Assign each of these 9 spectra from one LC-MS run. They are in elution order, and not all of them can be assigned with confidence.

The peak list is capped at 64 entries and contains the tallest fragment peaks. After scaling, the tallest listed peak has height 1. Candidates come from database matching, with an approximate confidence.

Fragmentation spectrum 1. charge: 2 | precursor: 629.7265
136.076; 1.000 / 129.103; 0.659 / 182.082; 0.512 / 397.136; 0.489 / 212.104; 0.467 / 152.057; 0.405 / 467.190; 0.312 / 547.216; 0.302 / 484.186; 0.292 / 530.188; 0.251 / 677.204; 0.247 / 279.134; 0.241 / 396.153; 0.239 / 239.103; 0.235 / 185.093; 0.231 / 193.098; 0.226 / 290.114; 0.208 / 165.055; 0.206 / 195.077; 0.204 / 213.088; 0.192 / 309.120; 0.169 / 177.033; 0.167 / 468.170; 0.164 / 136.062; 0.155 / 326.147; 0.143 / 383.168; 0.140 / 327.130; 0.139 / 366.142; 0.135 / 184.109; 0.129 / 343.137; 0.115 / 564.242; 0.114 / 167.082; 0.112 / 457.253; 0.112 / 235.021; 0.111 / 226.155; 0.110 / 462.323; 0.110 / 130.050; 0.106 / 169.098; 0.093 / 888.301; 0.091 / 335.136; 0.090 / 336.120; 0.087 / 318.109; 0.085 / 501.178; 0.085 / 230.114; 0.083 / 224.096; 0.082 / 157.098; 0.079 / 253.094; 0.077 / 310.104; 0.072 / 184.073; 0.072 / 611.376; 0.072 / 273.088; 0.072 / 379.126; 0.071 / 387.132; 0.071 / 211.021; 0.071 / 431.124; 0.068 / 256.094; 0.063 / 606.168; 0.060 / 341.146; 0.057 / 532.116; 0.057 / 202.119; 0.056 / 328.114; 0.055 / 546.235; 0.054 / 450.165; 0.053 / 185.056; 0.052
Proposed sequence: no reliable match

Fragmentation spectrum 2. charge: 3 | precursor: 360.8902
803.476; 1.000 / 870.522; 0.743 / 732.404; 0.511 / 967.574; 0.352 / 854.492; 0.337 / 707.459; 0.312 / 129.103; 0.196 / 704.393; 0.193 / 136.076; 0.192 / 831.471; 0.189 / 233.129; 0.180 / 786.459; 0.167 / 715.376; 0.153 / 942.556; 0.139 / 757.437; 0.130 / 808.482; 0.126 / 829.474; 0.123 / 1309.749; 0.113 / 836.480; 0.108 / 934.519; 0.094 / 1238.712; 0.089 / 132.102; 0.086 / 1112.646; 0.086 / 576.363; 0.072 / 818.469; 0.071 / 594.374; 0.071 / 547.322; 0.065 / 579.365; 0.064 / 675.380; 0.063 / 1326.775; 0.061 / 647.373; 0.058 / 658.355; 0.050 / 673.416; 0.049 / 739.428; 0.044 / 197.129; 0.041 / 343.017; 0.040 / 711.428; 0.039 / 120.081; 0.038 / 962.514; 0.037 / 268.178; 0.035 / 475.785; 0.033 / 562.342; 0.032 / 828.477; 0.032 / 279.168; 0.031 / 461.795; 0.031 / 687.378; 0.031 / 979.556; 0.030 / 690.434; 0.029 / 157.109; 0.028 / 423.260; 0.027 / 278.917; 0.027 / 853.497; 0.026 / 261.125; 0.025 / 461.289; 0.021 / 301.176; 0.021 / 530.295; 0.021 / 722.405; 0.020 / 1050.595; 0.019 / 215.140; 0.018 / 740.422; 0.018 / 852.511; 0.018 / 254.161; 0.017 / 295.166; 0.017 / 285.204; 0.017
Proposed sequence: IPYKRKYL, 99%
Formula: C53H85N13O11 | Monoisotopic mass: 1079.6492 Da | Mass error: -0.4 ppm | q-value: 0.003
Peak annotations: y1 at 132.102, y2 at 295.166, y3 at 423.260, y4 at 579.365, y5 at 707.459, y6 at 870.522, y7 at 967.574, y4-NH3 at 562.342, y5-NH3 at 690.434, y6-NH3 at 853.497, internal YKRK at 576.363, internal PYKRK at 673.416, internal PYKRKY at 836.480, imm Y at 136.076

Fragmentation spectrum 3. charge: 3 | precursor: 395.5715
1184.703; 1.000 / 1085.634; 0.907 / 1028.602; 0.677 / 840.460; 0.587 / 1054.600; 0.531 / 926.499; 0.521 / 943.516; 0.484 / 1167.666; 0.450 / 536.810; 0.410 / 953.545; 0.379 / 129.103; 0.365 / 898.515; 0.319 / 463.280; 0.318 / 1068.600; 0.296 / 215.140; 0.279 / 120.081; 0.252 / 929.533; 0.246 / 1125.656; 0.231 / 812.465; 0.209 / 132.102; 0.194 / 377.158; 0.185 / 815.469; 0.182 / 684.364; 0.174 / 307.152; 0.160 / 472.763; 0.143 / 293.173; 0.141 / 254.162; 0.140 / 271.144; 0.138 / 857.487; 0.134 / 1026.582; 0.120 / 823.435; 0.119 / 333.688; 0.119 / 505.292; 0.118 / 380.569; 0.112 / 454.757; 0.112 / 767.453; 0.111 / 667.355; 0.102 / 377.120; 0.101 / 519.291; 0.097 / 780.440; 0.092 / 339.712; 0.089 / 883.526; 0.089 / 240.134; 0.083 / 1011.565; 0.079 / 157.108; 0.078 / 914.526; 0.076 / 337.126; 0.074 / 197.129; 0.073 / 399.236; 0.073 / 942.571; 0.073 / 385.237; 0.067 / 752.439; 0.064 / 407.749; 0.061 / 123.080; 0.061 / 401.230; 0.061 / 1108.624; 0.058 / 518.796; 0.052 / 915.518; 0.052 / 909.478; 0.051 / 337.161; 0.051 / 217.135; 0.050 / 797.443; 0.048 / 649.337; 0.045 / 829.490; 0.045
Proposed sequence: no reliable match

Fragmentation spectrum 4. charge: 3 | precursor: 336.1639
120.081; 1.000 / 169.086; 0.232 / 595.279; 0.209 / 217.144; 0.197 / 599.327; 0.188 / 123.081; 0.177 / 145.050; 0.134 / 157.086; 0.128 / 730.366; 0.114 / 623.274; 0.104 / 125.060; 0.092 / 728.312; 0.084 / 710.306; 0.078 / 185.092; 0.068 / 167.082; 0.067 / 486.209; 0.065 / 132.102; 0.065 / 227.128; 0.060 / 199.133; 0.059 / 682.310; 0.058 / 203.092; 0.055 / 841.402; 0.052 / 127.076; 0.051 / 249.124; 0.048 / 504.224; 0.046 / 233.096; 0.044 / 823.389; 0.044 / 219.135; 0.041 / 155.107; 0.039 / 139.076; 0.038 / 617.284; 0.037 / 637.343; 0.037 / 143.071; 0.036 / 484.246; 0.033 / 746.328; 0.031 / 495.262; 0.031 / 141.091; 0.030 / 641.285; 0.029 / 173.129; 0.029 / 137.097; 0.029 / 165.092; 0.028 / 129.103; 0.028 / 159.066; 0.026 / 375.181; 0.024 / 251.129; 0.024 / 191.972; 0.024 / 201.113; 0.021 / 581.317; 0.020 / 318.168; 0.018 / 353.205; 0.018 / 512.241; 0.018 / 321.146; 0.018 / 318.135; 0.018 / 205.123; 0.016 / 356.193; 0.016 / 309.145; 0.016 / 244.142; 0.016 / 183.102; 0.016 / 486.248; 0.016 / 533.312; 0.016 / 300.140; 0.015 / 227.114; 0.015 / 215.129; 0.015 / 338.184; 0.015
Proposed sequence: FEMSRHSL, 95%
Formula: C43H67N13O13S | Monoisotopic mass: 1005.4702 Da | Mass error: -0.3 ppm | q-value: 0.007
Peak annotations: y1 at 132.102, y2 at 219.135, y3 at 356.193, y5 at 599.327, y6 at 730.366, y3-H2O at 338.184, y5-H2O at 581.317, y7-H2O at 841.402, a2 at 249.124, internal MSR at 375.181, internal EMSR at 504.224, internal MSRH at 512.241, imm F at 120.081

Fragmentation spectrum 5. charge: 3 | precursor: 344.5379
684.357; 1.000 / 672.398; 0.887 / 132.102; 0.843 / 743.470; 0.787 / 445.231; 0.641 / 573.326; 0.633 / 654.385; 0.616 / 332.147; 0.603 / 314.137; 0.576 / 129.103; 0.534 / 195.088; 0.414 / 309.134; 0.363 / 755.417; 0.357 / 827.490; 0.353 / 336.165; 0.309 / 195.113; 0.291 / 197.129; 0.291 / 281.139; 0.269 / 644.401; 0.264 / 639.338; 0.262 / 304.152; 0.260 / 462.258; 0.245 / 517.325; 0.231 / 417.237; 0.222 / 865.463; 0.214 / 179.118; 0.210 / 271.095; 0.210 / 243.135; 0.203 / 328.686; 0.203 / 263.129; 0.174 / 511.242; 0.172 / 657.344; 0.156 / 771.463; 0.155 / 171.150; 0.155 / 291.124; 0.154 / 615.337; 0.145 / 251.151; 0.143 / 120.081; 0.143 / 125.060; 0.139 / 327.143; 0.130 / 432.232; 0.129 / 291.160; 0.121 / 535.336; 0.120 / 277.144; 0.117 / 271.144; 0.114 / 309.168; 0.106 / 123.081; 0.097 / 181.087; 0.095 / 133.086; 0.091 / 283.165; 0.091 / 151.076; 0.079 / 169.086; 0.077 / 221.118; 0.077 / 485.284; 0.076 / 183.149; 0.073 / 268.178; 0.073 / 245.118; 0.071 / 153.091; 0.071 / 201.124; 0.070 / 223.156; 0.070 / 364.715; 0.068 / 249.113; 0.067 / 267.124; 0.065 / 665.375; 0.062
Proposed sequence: HGHLKVVEL, 98%
Formula: C47H78N14O12 | Monoisotopic mass: 1030.5924 Da | Mass error: -0.5 ppm | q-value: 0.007
Peak annotations: y1 at 132.102, b2 at 195.088, b3 at 332.147, b4 at 445.231, b5 at 573.326, b6 at 672.398, b7 at 771.463, y2-H2O at 243.135, b3-H2O at 314.137, b6-H2O at 654.385, a3 at 304.152, a4 at 417.237, a6 at 644.401, a7 at 743.470

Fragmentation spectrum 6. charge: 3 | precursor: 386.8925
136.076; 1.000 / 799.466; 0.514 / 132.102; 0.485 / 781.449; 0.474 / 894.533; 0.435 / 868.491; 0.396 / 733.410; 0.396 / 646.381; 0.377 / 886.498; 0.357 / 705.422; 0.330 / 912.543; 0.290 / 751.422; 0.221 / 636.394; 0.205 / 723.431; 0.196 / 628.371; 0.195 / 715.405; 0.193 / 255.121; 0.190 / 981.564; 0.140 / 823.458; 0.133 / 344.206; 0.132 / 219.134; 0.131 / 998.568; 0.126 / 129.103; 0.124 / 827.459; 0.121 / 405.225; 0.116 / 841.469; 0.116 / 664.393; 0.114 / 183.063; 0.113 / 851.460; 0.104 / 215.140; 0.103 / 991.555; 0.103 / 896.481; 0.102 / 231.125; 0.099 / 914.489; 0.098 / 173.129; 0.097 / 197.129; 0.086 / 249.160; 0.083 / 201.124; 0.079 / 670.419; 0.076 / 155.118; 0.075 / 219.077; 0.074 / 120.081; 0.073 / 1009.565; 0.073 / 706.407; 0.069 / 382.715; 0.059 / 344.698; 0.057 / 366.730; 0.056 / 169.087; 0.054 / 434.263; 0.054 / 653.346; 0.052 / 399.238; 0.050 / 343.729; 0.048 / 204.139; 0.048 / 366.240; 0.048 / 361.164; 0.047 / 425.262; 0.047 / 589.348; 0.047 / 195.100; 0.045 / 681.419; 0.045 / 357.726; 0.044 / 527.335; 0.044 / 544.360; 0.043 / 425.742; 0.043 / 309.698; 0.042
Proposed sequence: EIRKHYLSL, 98%
Formula: C53H87N15O14 | Monoisotopic mass: 1157.6557 Da | Mass error: -0.0 ppm | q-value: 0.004
Peak annotations: y1 at 132.102, y2 at 219.134, b3 at 399.238, b4 at 527.335, b5 at 664.393, b6 at 827.459, y2-H2O at 201.124, b5-H2O at 646.381, b6-H2O++ at 405.225, b8-H2O at 1009.565, a2 at 215.140, a5 at 636.394, a6 at 799.466, imm Y at 136.076

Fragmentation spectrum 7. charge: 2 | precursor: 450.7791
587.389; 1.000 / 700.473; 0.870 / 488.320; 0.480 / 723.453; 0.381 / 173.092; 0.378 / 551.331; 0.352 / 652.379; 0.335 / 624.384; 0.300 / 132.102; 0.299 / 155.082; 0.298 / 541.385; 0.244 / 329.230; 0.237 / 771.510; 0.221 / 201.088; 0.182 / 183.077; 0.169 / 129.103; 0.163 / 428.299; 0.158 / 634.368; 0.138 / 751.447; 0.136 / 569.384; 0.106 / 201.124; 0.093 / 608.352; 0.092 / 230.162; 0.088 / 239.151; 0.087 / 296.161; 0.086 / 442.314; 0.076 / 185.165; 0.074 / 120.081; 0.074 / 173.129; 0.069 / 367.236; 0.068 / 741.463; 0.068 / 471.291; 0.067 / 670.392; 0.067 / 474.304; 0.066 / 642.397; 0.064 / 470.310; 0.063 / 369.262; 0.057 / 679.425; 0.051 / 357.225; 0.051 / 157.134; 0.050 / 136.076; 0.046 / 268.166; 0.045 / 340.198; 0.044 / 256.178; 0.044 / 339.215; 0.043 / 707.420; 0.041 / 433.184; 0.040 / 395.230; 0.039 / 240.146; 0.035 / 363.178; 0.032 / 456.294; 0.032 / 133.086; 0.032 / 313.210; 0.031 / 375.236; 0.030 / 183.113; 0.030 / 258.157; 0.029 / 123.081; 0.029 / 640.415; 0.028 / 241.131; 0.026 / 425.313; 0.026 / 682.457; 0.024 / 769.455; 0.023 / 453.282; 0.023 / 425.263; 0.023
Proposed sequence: EALVRTVL, 95%
Formula: C40H73N11O12 | Monoisotopic mass: 899.5440 Da | Mass error: -0.4 ppm | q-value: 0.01
Peak annotations: y1 at 132.102, y4 at 488.320, y5 at 587.389, y6 at 700.473, y7 at 771.510, b2 at 201.088, b6 at 670.392, b7 at 769.455, y4-H2O at 470.310, y4-NH3 at 471.291, y5-H2O at 569.384, y6-H2O at 682.457, b2-H2O at 183.077, b3-H2O at 296.161, b4-H2O at 395.230, b5-H2O at 551.331, b6-H2O at 652.379, b7-H2O at 751.447, a2 at 173.092, a6 at 642.397, a7 at 741.463, internal TV-CO at 173.129, internal TV-H2O at 183.113, internal TV at 201.124, internal RT-CO at 230.162, internal RT-H2O at 240.146, internal VR at 256.178, internal RT at 258.157, internal VRT-H2O at 339.215, internal VRT at 357.225, internal LVR at 369.262, internal VRTV at 456.294

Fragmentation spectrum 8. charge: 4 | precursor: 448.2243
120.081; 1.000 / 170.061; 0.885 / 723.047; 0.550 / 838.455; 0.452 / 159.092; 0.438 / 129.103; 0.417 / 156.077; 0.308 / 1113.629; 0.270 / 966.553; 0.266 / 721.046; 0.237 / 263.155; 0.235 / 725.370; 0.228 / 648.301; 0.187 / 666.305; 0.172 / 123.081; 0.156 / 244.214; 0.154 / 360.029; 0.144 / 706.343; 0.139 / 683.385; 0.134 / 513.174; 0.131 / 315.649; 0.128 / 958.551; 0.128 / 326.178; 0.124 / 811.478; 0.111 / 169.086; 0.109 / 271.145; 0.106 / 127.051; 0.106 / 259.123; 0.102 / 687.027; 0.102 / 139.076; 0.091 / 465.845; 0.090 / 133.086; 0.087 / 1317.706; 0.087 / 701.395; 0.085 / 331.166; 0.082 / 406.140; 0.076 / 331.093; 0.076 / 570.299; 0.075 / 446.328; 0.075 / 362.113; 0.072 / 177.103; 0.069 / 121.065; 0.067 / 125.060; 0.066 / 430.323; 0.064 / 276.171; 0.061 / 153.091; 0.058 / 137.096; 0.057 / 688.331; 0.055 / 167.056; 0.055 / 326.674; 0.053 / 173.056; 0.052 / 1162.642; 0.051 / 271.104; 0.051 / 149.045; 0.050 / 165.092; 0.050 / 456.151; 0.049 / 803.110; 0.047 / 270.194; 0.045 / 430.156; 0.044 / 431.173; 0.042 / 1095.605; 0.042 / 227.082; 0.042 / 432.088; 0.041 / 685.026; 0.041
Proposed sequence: WGDNGFFKILRGQDH, 99%
Formula: C82H116N24O22 | Monoisotopic mass: 1788.8696 Da | Mass error: -0.8 ppm | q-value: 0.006
Peak annotations: y1 at 156.077, y2 at 271.104, y6 at 725.370, y7 at 838.455, y8 at 966.553, y9 at 1113.629, y11 at 1317.706, y2-H2O++ at 127.051, y9-H2O at 1095.605, b4-NH3 at 456.151, b5-NH3 at 513.174, imm F at 120.081, imm W at 159.092

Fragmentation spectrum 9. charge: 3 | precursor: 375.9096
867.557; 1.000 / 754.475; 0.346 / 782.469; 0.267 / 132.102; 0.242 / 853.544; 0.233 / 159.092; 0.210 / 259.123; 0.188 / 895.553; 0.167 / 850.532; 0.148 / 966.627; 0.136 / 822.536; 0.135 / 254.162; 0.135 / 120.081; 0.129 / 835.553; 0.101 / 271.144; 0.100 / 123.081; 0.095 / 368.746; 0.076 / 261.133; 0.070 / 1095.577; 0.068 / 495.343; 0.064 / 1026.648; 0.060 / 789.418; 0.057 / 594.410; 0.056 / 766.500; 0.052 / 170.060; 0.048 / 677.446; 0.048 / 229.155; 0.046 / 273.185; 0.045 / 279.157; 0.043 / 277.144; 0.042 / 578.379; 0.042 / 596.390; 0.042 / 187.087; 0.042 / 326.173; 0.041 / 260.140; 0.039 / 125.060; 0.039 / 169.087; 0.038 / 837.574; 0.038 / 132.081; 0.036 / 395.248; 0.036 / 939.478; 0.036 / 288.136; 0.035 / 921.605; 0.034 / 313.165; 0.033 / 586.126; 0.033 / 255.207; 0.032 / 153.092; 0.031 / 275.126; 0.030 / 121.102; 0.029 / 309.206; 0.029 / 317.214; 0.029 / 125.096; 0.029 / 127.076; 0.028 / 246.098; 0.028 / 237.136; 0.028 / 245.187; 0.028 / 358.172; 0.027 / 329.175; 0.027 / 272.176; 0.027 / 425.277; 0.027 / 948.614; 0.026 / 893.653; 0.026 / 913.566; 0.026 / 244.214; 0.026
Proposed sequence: VPRLKTWLL, 80%; alternatively something else, 20%
Peak annotations: y1 at 132.102, y2 at 245.187, y8 at 1026.648, b5 at 594.410, b6-H2O at 677.446, imm W at 159.092

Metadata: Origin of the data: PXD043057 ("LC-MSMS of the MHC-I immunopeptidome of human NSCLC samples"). The sample originates from Homo sapiens. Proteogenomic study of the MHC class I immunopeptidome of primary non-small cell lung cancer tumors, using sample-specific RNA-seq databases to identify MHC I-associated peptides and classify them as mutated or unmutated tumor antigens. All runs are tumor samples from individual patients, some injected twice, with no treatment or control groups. Conditions of this sample: material: lung tumor tissue; clinical group: non-small cell lung carcinoma; extract: MHC class I immunoprecipitation (W6/32), eluted peptides. Protease: none. The instrument used was orbitrap.